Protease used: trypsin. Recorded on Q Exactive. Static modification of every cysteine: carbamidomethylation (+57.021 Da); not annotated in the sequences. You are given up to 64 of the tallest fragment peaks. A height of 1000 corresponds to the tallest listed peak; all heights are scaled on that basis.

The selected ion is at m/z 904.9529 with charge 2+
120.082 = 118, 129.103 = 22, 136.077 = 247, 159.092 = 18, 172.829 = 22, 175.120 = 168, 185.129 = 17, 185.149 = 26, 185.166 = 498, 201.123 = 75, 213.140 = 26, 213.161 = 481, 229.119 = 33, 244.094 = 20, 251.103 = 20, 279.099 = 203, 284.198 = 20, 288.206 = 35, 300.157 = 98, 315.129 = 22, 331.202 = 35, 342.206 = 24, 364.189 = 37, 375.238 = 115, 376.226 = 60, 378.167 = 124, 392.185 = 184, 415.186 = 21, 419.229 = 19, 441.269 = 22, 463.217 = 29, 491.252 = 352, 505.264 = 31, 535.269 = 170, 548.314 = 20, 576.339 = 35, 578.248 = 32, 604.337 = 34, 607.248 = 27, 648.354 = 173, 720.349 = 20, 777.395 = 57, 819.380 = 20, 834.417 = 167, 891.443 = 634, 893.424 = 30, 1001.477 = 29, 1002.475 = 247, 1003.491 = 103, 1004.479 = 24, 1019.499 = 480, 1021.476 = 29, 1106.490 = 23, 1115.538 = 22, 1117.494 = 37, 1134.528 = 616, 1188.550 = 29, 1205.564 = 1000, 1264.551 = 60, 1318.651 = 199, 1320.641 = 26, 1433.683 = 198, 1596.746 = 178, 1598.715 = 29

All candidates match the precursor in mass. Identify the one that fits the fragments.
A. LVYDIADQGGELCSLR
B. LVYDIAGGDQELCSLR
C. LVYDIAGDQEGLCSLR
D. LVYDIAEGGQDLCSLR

It is A, LVYDIADQGGELCSLR.

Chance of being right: 99%
Identified fragments: 175.120 = y(1); 288.206 = y(2); 375.238 = y(3); 535.269 = y(4); 648.354 = y(5); 777.395 = y(6); 834.417 = y(7); 891.443 = y(8); 1019.499 = y(9); 1134.528 = y(10); 1205.564 = y(11); 1318.651 = y(12); 1433.683 = y(13); 1596.746 = y(14); 213.161 = b(2); 376.226 = b(3); 491.252 = b(4); 604.337 = b(5); 1002.475 = y(9)-NH3; 1117.494 = y(10)-NH3; 1188.550 = y(11)-NH3; 185.166 = a(2); 576.339 = a(5); 185.129 = int IA; 201.123 = int SL; 229.119 = int DI; 244.094 = int DQ; 251.103 = int YD-CO; 279.099 = int YD; 300.157 = int DIA; 315.129 = int ADQ; 378.167 = int VYD; 392.185 = int YDI; 415.186 = int DIAD; 136.077 = immonium Y